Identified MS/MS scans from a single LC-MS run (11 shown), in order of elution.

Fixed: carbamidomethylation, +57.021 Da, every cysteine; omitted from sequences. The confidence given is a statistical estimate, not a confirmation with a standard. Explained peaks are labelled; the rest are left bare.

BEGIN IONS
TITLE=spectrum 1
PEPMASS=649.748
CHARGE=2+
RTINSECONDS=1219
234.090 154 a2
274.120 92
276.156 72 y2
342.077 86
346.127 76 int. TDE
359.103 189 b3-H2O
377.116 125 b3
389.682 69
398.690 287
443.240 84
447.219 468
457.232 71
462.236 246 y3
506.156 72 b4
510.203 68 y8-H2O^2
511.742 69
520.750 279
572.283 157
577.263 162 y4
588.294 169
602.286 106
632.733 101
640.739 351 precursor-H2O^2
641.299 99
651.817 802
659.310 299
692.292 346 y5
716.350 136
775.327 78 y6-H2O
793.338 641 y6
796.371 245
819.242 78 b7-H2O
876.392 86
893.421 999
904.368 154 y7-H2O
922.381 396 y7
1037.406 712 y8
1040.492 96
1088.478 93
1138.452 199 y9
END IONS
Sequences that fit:
1) CTDETDDWEK - very strong
Bonds covered: 8 of 9

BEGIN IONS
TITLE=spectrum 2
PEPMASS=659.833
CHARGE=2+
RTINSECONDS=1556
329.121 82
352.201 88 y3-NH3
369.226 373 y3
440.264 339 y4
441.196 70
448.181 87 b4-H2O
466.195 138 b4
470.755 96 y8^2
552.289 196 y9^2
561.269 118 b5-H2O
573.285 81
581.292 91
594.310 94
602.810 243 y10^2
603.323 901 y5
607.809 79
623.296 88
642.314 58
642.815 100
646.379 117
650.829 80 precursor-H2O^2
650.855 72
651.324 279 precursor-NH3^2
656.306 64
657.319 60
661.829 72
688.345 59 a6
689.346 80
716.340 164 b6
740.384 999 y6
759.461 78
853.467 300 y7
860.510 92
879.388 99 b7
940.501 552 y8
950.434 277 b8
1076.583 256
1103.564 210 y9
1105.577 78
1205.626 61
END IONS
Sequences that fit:
1) NTYSIHYAPPR - very strong
Bonds covered: 8 of 10
Protein: Choline monooxygenase, chloroplastic (XAT740_LOCUS48522, A0A816BB37)
Position in protein: 259-269

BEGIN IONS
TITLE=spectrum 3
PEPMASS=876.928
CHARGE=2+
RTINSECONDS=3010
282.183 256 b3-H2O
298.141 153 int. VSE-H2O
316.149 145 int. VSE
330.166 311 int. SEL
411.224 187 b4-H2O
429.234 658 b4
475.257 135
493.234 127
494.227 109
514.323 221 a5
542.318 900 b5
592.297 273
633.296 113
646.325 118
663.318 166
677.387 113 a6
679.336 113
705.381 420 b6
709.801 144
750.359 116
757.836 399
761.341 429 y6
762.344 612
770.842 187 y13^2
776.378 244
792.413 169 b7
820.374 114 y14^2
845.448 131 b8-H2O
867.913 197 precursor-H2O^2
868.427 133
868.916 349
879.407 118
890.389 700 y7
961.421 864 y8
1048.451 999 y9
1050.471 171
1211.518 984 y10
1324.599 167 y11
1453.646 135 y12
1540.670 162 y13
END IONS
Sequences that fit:
1) IVSELYSAEDNDLER - strong
Bonds covered: 9 of 14

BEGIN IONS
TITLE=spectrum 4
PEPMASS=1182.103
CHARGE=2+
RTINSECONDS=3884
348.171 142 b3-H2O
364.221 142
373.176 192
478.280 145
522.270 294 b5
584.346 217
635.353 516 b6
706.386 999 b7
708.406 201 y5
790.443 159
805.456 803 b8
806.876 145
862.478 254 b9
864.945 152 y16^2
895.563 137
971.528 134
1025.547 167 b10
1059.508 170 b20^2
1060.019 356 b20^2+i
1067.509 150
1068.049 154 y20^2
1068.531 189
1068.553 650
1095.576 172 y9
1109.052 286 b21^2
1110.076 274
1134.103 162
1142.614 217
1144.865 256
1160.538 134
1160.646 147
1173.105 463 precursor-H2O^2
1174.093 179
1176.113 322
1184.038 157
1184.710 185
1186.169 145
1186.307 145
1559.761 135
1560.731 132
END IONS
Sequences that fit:
1) LDHGVLAVGYGADSGKDYWLVK - very strong
Bonds covered: 11 of 21

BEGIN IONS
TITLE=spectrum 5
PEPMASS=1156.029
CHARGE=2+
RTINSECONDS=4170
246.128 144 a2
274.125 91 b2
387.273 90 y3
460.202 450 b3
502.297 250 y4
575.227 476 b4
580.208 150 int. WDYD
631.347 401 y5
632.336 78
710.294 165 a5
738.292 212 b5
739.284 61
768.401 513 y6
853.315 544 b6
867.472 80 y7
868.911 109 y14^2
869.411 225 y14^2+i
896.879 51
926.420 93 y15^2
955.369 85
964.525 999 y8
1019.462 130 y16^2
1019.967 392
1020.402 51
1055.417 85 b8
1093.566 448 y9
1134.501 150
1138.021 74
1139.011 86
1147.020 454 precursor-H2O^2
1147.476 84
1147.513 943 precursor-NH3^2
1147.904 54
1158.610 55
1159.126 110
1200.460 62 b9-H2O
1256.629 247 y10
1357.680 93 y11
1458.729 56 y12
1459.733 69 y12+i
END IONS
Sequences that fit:
1) CLWDYDTTYEPVHEDVIR - very strong
Bonds covered: 14 of 17

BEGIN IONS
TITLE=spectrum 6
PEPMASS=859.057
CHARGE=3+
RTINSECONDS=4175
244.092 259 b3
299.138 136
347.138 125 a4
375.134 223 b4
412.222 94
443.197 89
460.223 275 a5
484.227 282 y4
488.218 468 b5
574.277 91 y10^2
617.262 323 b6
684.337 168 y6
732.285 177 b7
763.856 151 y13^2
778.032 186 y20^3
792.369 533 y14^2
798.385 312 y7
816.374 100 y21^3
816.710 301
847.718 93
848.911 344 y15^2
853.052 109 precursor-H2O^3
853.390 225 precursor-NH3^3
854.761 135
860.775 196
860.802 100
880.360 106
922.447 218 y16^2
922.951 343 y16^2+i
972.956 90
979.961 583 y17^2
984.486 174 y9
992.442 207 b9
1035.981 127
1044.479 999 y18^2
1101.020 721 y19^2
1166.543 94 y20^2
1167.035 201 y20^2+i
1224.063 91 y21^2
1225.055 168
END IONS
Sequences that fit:
1) GADMLEDFLGNHQYSVNSIHGDR - very strong
Bonds covered: 14 of 22

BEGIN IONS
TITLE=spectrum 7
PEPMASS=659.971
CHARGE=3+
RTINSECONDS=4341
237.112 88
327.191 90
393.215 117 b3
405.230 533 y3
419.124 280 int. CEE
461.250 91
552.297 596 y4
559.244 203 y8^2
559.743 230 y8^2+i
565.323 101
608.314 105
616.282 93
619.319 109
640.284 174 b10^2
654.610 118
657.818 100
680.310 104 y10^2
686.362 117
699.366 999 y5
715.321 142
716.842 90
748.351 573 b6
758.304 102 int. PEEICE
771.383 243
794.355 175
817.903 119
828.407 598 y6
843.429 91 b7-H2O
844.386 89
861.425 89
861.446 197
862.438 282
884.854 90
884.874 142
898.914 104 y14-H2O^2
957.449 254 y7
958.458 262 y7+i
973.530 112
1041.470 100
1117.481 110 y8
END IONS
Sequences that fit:
1) YKTPEEICEEFFMVR - very strong
Bonds covered: 9 of 14

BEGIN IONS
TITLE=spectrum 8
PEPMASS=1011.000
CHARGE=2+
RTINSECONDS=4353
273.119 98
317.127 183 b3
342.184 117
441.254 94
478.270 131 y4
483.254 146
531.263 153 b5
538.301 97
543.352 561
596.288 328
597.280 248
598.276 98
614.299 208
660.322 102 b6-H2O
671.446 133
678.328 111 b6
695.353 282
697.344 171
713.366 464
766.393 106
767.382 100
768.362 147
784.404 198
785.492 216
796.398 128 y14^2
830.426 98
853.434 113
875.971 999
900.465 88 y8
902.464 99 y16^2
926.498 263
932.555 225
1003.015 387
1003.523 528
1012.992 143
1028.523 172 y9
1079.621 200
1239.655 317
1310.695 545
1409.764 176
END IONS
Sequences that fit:
1) GCVLTFDTVQAHVDSMIK - strong
Bonds covered: 8 of 17
Protein: Uncharacterized protein (EDS130_LOCUS7993, A0A813X3W5)
Position in protein: 213-230

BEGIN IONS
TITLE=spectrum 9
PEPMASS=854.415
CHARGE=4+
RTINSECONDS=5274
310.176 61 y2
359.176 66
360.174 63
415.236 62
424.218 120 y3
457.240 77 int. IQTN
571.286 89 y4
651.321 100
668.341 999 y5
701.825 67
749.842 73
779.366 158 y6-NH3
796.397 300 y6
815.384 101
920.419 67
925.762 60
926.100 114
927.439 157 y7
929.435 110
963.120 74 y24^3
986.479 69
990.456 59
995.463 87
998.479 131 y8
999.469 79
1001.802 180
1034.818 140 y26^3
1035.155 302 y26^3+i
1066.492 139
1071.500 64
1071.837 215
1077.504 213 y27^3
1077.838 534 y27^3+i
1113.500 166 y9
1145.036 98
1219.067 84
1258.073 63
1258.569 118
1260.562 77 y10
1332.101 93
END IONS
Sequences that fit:
1) AIQTNLLFSHLDDNEKSDIFDAMQPFNYK - strong
Bonds covered: 12 of 28

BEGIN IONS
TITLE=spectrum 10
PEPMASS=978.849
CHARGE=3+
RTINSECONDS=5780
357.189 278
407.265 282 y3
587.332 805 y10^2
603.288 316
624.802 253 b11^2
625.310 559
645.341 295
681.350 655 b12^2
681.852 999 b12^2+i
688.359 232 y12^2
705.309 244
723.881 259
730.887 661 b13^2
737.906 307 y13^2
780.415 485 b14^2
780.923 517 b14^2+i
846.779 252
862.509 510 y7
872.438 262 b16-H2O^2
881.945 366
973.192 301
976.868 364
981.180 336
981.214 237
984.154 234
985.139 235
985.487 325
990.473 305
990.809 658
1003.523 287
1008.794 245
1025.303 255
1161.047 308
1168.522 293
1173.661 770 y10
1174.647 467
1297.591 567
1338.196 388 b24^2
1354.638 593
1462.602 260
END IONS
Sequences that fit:
1) IFGYFEGHSPILVVSDPDVLQDVFIK - strong
Bonds covered: 8 of 25

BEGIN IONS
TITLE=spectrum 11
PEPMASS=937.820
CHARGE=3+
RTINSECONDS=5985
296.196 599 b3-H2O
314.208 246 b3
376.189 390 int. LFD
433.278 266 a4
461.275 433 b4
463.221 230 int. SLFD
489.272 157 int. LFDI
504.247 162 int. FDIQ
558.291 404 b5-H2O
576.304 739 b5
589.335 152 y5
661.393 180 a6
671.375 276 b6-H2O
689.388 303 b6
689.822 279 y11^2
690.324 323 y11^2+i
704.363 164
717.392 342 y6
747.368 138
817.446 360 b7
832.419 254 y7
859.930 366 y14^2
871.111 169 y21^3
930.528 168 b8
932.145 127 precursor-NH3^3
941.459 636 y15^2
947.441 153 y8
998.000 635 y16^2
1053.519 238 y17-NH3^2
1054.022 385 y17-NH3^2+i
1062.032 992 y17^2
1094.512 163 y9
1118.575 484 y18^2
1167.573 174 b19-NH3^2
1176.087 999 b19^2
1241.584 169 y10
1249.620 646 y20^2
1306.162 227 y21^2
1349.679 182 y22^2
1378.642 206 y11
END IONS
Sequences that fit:
1) LSLFDIQLYNLIHFFDDQQSVQK - very strong
Bonds covered: 17 of 22

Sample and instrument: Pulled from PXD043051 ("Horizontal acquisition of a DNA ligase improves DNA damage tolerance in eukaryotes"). The origin of the sample is Adineta vaga. Sample conditions: material: whole animal soluble protein extract. Digestion enzyme: trypsin. The data come from timsTOF Pro.